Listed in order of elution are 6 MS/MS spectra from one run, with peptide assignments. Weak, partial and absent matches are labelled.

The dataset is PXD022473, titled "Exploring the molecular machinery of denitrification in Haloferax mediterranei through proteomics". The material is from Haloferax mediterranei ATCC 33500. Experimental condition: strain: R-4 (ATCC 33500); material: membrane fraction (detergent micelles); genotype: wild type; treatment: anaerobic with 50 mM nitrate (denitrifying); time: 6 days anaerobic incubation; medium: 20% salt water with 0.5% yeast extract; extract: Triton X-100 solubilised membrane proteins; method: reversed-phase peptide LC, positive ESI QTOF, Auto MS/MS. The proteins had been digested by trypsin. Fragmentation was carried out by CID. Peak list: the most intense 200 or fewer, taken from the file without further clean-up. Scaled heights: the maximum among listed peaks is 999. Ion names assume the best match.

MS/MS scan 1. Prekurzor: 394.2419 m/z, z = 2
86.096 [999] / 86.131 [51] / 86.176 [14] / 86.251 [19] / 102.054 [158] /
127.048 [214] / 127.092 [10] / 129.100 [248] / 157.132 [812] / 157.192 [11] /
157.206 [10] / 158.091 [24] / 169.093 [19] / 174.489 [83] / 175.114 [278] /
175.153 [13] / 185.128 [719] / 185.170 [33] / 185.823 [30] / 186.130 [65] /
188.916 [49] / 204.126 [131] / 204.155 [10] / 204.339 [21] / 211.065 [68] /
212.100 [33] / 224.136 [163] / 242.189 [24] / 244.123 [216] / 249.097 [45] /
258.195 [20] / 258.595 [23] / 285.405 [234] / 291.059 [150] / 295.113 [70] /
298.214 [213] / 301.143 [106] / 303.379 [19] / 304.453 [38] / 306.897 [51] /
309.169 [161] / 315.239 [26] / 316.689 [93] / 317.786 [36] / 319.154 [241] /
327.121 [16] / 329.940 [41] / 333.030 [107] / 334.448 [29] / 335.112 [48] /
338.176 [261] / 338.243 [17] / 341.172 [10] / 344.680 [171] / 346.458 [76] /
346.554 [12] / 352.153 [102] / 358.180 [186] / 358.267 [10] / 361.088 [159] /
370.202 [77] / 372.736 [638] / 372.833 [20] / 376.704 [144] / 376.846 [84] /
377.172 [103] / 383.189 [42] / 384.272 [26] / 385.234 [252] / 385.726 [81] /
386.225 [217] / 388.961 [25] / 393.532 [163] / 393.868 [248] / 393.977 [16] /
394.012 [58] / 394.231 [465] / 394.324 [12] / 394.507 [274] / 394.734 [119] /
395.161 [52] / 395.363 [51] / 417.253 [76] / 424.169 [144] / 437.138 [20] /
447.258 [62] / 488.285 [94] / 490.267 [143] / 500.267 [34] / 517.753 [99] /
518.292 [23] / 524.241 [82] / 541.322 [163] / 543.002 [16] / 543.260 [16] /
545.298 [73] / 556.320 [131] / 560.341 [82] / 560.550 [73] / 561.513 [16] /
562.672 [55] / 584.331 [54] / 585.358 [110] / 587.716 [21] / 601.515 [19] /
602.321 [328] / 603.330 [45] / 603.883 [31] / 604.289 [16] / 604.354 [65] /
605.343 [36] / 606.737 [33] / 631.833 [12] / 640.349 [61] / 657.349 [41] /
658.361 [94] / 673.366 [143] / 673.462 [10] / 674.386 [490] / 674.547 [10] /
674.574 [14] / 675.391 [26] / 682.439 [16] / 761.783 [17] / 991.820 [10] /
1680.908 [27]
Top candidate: no confident match

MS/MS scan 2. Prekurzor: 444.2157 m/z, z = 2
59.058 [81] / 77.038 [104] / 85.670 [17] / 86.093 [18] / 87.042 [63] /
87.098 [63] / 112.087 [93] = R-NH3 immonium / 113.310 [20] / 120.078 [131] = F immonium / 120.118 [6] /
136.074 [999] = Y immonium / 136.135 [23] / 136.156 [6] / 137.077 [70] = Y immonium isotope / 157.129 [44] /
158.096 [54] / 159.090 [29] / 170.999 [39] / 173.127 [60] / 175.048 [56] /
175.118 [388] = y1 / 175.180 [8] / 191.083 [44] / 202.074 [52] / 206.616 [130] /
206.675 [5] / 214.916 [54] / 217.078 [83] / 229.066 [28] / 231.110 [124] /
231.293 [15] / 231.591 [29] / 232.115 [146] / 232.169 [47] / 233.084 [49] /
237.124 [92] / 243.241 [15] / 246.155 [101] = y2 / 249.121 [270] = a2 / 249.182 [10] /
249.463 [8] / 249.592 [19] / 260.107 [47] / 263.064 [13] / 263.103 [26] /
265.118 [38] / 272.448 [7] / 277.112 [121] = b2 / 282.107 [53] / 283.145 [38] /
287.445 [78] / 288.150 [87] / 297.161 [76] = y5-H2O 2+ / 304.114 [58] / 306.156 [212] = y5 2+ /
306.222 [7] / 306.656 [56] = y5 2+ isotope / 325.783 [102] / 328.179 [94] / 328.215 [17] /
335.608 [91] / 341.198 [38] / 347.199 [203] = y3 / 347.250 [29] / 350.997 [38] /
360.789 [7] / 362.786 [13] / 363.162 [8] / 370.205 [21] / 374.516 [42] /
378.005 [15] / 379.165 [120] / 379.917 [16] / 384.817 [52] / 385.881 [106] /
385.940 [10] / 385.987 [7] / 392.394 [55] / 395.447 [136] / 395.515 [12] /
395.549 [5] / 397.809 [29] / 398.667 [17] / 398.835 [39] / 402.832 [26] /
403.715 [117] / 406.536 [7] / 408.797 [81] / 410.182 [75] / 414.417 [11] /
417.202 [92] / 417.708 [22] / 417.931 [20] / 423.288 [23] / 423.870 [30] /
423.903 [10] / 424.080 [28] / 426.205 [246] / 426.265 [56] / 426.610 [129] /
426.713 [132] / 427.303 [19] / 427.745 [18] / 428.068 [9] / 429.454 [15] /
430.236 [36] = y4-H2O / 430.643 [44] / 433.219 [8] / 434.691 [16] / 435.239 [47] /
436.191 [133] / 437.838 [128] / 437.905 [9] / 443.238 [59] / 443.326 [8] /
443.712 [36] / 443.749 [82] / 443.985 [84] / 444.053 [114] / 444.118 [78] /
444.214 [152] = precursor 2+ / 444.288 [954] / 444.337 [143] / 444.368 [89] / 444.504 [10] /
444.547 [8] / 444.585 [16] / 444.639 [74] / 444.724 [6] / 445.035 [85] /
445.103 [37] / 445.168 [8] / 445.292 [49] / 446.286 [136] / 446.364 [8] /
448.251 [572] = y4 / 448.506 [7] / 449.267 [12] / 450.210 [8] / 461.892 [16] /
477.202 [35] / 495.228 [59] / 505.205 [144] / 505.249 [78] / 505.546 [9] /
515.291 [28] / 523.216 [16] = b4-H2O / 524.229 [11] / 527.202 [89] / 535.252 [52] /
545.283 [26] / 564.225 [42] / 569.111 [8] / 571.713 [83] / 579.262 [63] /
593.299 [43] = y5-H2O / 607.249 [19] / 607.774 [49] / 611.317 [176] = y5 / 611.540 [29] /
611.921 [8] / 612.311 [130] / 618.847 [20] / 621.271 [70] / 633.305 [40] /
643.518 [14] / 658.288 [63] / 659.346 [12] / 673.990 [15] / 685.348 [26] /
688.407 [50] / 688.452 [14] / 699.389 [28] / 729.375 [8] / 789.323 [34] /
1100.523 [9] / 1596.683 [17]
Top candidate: EFYTTAR - moderate, 80%

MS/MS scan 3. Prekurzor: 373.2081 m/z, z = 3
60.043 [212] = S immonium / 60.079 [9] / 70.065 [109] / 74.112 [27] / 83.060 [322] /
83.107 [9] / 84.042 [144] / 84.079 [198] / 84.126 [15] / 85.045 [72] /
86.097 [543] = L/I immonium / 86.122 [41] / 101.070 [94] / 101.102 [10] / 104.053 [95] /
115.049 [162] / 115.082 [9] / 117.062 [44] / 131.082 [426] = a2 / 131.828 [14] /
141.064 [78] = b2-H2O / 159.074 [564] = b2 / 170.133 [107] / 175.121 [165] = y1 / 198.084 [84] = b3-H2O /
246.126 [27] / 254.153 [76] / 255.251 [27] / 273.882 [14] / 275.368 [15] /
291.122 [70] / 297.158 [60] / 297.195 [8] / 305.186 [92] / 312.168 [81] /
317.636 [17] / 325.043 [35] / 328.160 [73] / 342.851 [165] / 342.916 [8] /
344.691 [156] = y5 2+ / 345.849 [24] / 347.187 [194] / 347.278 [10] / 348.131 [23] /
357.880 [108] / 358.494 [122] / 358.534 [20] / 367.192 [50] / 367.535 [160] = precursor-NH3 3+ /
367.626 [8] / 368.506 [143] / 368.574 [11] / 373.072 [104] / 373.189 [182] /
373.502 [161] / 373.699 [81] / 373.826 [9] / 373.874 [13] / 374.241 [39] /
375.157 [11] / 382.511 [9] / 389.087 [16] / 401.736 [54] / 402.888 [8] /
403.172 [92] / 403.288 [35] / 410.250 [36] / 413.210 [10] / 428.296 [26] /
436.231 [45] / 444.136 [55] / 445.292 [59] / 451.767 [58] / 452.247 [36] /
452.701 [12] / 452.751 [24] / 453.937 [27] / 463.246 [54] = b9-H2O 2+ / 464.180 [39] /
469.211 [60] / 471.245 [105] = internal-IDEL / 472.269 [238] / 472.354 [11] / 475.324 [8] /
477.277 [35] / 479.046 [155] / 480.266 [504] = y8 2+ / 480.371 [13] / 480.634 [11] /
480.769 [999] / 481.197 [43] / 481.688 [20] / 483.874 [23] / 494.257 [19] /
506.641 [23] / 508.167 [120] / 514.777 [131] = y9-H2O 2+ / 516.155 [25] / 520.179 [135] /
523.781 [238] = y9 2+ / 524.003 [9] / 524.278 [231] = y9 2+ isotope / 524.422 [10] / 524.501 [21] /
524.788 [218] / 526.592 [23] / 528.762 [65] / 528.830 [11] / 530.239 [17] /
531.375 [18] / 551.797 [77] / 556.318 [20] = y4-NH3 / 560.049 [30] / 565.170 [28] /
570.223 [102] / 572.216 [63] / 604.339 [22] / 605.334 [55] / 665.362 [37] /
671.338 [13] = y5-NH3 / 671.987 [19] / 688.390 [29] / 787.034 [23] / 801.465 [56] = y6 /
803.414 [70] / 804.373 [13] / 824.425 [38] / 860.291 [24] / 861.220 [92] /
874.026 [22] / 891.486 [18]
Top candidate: ASGTIDELRR - low, 40%

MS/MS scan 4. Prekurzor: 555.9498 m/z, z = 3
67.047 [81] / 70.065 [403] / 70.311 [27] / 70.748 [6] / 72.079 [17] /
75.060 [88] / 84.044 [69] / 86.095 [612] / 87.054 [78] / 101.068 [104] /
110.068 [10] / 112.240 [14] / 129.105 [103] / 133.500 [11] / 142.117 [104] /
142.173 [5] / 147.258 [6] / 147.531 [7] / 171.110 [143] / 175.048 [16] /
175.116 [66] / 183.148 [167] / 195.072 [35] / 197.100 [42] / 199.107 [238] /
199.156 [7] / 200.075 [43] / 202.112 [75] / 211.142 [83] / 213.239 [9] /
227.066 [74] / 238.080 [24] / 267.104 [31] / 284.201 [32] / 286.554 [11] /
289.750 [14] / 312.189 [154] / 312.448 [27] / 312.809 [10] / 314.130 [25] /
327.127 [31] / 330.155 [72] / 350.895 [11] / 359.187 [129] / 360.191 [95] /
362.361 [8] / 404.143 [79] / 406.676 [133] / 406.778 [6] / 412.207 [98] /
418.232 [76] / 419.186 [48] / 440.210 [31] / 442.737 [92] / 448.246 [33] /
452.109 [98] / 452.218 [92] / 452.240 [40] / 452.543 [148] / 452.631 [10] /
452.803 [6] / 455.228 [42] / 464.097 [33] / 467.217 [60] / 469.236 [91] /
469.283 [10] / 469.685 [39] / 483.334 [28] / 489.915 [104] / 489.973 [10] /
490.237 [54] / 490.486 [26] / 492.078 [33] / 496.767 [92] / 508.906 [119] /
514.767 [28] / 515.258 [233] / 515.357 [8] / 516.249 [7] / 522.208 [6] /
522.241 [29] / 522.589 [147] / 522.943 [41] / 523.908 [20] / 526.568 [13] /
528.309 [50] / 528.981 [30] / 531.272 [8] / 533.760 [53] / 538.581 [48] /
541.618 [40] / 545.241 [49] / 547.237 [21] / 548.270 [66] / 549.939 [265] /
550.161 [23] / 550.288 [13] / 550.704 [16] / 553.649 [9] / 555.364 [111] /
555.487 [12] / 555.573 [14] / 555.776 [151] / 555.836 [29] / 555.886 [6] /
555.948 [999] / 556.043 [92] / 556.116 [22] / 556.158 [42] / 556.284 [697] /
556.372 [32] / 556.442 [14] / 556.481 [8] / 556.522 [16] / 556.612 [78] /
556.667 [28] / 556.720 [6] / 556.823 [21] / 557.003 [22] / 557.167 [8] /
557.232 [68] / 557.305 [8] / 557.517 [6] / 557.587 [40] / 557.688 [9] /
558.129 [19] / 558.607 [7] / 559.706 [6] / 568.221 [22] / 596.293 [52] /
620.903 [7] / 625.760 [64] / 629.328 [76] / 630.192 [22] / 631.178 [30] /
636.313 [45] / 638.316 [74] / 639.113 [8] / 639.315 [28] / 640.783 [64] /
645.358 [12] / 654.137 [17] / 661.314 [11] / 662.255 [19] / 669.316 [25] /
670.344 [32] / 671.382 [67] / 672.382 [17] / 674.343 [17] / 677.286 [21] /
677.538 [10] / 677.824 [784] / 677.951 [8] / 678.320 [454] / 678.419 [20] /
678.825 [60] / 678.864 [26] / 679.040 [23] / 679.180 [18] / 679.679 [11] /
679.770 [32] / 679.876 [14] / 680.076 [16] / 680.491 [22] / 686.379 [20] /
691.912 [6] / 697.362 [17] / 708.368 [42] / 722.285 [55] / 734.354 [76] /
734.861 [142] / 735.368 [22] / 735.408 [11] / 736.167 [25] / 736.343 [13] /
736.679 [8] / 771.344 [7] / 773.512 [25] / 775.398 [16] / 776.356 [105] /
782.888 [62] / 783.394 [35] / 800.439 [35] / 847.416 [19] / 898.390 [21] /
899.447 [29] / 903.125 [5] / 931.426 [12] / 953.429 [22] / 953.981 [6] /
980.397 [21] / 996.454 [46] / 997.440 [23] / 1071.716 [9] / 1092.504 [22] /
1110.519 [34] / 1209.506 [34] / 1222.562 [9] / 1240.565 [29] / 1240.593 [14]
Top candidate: no reliable match

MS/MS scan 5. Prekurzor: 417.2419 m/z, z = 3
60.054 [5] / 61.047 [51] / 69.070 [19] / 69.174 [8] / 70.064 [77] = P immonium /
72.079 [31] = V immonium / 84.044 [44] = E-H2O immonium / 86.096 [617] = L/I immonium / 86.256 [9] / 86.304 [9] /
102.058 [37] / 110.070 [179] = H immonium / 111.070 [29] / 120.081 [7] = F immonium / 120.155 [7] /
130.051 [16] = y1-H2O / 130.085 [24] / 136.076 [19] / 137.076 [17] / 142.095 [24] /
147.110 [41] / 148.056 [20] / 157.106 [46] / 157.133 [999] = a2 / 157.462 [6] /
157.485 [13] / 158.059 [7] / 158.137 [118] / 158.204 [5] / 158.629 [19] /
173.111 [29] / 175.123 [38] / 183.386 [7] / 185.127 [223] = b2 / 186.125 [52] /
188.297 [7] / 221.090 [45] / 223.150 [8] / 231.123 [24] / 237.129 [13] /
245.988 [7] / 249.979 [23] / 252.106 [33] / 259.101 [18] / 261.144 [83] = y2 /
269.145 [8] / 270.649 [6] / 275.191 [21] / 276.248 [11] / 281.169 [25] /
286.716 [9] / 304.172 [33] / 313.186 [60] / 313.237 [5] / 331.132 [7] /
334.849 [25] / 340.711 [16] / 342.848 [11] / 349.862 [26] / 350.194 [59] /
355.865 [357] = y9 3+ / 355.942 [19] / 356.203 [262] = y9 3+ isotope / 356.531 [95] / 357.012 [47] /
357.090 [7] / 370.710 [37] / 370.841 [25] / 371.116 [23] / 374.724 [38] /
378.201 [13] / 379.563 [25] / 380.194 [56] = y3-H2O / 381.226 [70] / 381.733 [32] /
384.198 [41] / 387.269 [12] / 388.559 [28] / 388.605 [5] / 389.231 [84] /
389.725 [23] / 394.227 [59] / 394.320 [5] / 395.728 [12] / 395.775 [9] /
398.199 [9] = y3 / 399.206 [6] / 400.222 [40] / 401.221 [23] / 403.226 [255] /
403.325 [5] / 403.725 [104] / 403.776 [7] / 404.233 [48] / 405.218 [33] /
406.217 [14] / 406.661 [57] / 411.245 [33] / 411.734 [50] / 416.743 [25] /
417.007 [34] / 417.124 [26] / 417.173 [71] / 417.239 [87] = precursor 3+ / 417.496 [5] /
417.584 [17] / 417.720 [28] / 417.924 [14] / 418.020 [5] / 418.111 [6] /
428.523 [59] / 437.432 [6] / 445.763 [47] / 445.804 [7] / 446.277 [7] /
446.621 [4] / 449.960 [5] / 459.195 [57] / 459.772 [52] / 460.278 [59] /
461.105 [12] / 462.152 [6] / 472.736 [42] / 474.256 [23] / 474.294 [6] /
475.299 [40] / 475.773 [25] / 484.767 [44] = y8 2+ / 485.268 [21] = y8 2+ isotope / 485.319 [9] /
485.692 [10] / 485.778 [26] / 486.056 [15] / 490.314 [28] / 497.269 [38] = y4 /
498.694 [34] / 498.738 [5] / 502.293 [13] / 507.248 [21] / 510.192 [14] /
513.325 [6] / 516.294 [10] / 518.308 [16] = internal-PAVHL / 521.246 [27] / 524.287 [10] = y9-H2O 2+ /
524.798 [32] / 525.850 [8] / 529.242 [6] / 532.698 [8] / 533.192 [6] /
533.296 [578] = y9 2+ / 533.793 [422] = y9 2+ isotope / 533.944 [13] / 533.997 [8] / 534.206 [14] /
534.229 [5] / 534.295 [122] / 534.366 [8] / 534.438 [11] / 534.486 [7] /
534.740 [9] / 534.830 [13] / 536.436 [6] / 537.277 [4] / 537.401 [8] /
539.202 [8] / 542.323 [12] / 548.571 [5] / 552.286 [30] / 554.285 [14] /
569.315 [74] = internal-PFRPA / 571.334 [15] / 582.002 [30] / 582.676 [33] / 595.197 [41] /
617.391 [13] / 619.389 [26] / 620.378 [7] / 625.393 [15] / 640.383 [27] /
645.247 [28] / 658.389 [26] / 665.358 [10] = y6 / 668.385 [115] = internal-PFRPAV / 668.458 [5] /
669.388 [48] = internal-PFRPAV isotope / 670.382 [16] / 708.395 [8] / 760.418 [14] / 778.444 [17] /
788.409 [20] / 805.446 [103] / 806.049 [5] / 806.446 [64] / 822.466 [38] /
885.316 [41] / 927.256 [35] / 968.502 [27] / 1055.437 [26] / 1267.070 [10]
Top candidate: AIPFRPAVHLE - low, 40%

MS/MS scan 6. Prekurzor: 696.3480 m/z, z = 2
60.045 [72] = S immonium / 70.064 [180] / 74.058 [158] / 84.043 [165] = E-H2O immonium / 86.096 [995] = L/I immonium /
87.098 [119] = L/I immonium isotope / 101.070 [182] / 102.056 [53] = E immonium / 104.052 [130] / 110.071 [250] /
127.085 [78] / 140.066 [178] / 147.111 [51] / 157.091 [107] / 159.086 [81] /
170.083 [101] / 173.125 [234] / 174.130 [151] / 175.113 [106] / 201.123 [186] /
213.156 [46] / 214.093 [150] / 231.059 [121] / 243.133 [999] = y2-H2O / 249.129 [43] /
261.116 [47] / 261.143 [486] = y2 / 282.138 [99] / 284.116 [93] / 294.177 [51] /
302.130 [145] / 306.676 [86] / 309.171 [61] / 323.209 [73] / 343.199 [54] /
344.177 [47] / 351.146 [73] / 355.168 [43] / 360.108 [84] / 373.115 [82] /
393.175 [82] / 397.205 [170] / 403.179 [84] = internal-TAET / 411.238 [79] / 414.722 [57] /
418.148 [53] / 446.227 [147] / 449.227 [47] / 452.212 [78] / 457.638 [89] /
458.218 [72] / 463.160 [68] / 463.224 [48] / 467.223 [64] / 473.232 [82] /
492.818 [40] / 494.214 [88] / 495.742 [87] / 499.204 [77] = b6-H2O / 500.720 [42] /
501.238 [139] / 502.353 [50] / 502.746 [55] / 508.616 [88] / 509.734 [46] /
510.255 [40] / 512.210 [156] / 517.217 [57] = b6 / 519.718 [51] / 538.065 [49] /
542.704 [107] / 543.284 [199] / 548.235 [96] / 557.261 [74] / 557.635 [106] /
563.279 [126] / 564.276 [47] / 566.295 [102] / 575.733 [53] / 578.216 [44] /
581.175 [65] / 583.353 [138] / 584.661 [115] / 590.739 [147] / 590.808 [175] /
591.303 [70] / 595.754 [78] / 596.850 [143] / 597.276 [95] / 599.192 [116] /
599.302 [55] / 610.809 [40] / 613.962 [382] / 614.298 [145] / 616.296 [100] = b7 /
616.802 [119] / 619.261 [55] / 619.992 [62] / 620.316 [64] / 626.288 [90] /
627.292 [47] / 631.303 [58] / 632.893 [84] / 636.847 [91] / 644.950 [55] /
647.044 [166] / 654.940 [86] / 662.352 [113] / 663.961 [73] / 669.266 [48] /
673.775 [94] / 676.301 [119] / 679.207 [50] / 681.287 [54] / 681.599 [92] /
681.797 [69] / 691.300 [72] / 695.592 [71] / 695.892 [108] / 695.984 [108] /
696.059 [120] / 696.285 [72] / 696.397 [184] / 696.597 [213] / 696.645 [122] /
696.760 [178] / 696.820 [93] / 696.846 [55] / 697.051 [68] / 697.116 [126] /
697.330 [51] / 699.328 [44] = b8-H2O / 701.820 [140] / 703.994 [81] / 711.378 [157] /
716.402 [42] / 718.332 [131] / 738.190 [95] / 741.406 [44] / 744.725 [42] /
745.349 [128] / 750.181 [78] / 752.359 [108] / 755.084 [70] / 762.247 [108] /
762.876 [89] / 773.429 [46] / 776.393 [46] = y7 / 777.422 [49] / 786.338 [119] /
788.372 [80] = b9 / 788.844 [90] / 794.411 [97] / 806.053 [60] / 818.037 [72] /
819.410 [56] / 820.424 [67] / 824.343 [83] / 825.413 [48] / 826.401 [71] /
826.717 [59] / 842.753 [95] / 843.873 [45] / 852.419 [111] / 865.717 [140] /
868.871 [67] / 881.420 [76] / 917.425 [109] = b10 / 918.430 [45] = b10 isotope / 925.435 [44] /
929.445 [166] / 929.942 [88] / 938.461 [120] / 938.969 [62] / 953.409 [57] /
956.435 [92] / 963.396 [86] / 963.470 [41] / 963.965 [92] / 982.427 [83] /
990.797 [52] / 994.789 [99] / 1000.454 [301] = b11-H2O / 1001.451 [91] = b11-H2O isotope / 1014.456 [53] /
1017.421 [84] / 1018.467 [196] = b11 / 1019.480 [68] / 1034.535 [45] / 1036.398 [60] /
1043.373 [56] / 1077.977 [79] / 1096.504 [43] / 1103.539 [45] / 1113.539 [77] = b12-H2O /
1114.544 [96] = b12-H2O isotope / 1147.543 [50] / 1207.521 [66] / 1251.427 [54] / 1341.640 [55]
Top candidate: VGSSGEVTAETIEL - moderate, 80%